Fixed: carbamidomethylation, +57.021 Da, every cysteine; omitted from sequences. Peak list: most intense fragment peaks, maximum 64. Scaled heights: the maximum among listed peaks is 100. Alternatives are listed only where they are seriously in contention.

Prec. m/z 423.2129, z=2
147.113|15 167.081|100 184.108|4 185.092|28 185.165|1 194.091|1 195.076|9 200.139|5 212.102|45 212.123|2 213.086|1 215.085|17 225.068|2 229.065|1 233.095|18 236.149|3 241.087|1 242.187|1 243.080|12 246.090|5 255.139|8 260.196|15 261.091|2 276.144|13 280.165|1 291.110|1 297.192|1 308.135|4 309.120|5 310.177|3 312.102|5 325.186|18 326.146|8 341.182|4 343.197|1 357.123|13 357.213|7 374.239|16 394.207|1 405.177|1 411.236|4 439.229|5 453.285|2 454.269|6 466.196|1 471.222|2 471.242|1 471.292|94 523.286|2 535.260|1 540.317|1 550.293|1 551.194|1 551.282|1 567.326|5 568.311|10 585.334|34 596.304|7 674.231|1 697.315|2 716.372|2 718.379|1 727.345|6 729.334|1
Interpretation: EMNPNIK, secure
Elemental formula: C35H60N10O12S | Calculated mass: 844.4113 Da | Precursor mass error: -0.0 ppm | Bonds covered: 6 of 6 | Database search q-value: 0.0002 | Source protein: Cystathionine beta-synthase (Bd3796, Q6MGX3) | Protein positions: 195-201 | Species: Bdellovibrio bacteriovorus | Precursor neutral mass: 844.411 Da
Fragment ions:
mz,ion
471.292,y4
212.102,internal NP
585.334,y5
233.095,a2
325.186,internal PNI
374.239,y3
260.196,y2
147.113,y1
357.123,b3-H2O
243.080,b2-H2O
568.311,y5-NH3
326.146,internal NPN
357.213,y3-NH3
454.269,y4-NH3
439.229,internal NPNI
246.090,internal MN
184.108,internal NP-CO
236.149,y4^2
261.091,b2
716.372,y6
453.285,y4-H2O
242.187,y2-H2O

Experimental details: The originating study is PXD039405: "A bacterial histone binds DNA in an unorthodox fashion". Protease for the digest: trypsin. The method of fragmentation was HCD.